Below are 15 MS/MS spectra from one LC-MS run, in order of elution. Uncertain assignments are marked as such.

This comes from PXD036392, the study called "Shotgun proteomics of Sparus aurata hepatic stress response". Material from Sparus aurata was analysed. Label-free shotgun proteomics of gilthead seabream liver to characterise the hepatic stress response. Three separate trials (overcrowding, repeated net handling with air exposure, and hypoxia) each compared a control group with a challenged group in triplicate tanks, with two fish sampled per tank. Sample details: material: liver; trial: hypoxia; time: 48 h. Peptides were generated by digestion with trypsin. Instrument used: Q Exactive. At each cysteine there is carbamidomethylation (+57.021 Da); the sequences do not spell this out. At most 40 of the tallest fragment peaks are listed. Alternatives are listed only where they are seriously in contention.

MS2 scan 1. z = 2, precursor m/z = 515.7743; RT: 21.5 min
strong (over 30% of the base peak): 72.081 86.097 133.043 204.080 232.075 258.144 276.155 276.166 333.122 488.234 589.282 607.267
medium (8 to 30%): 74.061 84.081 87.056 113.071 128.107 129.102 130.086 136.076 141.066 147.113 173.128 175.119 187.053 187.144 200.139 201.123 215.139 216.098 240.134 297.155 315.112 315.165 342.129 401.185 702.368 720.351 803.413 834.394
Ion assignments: -
Putative peptide: not identified

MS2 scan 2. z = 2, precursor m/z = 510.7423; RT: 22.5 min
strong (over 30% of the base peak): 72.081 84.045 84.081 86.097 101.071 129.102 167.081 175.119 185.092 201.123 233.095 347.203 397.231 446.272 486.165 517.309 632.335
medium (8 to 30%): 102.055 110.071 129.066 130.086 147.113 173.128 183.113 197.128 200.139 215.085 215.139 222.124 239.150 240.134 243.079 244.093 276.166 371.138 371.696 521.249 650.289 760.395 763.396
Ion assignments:
  347.203 y3+
  101.071 imm Q
  632.335 y6+
  72.081 imm V
  446.272 y4+
  84.045 imm E-H2O
  517.309 y5+
  175.119 y1+
  486.165 b4-H2O+
  233.095 a2+
  243.079 b2-H2O+
  371.138 b3-H2O+
  276.166 y2+
  760.395 y7+
  371.696 y7-H2O++
  102.055 a1+
Putative peptide: EMQDAVATR (prob. 0.99)

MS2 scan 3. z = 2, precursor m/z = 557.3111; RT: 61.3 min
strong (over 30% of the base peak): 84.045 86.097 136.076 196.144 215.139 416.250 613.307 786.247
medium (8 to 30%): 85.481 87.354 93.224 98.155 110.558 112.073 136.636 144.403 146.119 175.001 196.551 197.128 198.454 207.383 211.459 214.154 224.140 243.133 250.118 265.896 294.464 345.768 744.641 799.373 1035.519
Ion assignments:
  86.097 imm L/I
  416.250 y4+
  215.139 a2+
  84.045 imm E-H2O
  243.133 b2+
Putative peptide: LEINDLPATK (prob. 0.60)

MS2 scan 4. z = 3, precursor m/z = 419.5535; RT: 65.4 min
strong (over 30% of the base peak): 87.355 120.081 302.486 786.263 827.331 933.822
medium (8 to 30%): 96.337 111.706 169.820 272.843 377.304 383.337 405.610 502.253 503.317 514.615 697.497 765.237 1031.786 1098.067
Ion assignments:
  502.253 b5+
  503.317 y4+
Putative peptide: EATSLHDIKDK (prob. 0.60)

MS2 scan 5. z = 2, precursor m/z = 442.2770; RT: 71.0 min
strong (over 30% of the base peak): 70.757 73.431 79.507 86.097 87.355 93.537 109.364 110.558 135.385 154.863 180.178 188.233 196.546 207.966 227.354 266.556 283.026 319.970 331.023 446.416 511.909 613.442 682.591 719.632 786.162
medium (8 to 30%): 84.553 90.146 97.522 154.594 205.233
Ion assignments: -
Putative peptide: unassigned

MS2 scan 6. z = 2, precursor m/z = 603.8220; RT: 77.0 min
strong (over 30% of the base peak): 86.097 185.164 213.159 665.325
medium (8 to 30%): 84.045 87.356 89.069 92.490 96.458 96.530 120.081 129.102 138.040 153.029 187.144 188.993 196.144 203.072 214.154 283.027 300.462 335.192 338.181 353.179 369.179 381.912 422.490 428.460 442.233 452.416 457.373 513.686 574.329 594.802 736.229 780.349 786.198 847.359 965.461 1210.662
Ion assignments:
  665.325 y5+
  185.164 a2+
  86.097 imm L/I
  213.159 b2+
  780.349 y6+
  338.181 y2+
  84.045 imm E-H2O
Putative peptide: VLTIDPTEYR (prob. 0.90)

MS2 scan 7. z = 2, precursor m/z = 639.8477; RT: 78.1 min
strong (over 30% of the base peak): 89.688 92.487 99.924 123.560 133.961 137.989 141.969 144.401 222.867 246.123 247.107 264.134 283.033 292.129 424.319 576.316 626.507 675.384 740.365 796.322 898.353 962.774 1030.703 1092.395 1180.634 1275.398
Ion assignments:
  264.134 a2+
  675.384 y6+
  576.316 y5+
  292.129 b2+
Putative peptide: QYIAQVMLNAK (prob. 0.90)

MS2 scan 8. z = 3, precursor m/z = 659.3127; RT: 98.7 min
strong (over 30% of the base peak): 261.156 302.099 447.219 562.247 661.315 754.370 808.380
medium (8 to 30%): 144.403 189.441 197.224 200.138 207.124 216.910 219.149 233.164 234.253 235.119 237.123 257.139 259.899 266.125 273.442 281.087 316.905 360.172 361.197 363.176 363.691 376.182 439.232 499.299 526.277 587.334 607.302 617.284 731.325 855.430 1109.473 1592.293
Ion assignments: -
Putative peptide: not identified

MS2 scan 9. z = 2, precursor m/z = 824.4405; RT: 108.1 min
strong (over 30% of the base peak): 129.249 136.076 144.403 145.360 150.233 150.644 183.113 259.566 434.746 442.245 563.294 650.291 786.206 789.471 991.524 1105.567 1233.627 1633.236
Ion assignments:
  1105.567 y10+
  991.524 y9+
  789.471 y7+
  1233.627 y11+
  183.113 b2-H2O+
  563.294 y5+
Putative peptide: LSTIQNSDIIAVMSR (prob. 0.90)

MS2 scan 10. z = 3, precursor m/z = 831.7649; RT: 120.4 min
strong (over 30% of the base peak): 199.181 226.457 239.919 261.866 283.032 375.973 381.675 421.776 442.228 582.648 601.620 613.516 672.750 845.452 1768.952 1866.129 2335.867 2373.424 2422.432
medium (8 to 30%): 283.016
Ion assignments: -
Putative peptide: not identified

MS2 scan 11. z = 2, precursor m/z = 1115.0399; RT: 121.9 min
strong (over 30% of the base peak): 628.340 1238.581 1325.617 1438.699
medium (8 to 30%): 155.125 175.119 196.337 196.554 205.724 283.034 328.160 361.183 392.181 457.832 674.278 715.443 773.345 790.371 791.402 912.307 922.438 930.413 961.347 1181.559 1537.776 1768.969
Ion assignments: -
Putative peptide: none found

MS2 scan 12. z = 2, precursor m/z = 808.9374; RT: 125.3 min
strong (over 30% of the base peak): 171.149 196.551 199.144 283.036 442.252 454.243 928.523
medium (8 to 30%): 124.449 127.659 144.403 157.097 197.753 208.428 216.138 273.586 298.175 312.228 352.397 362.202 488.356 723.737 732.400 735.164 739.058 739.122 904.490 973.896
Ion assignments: -
Putative peptide: unidentified

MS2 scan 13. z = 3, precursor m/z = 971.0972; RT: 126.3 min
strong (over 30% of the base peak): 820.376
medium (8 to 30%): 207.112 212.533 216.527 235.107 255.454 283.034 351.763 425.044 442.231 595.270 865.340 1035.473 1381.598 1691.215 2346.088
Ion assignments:
  820.376 y6+
  207.112 a2+
  1035.473 y8+
  595.270 y4+
  235.107 b2+
Putative peptide: SFLYSVESHTGYFGDWSQPQYCPR (prob. 0.60)

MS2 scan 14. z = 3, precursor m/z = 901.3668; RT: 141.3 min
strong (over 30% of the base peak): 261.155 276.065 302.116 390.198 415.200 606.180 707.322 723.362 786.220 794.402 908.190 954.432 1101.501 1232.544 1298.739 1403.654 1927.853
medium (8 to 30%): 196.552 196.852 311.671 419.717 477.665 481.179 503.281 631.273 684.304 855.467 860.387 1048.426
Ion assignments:
  794.402 y8+
  1101.501 y10+
  954.432 y9+
  261.155 y3+
  723.362 y7+
  302.116 int. PGM[+15.9949]
  1232.544 y11+
  606.180 b5+
  390.198 y4+
  415.200 int. PGM[+15.9949]I
  276.065 b2+
  503.281 y5+
  631.273 int. PGM[+15.9949]ITD
Putative peptide: DCENSYPGM[+15.9949]ITDAMFCAGYLEGGK (prob. 0.80) / DCENSYPGMITDAM[+15.9949]FCAGYLEGGK (prob. 0.05)
These differ only in where the modification sits.

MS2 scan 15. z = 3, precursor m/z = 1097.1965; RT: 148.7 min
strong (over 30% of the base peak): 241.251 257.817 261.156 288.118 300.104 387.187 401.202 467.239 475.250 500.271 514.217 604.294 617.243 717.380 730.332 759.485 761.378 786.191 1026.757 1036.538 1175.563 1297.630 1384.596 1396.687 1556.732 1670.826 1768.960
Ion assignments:
  717.380 y6+
  1556.732 y13+
  1297.630 y11+
  500.271 b5+
  288.118 int. TDA
  1396.687 y12+
  387.187 int. TDAV
  604.294 y5+
  261.156 y2+
  475.250 y4+
  401.202 int. LTDA
Putative peptide: VLTDAVDDITSIDDFLCVSENHILEDVNK (prob. 0.90)